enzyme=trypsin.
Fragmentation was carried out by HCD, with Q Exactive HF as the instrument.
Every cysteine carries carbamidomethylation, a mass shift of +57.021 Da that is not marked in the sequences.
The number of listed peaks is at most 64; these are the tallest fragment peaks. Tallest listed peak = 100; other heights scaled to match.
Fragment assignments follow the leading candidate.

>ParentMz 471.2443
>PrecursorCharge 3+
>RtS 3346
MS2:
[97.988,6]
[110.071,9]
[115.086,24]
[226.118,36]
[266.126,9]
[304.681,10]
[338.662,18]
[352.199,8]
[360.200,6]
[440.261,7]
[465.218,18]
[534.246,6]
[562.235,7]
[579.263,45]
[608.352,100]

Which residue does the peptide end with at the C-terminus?
Arginine, i.e. R.

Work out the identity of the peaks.
440.26: y4
608.35: y6 +PA
304.68: y6++
266.13: b2 +HQ
465.22: b4 +AQ
579.26: b5 +N
338.66: b6++ +P
352.20: y3-NH3
360.20: y7-NH3++
562.24: b5-NH3
226.12: int(PQ)
110.07: imm. H

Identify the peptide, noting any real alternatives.
  HQAQNPQPAAPPR - high

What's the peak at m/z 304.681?
m/z 304.681 = y6++; the last 6 residues (PAAPPR), charge 2+.

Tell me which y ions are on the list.
y4 and y6.

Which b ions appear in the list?
b2, b4, b5 and b6.

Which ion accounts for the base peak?
m/z 608.352 = y6; the last 6 residues (PAAPPR), charge 1+.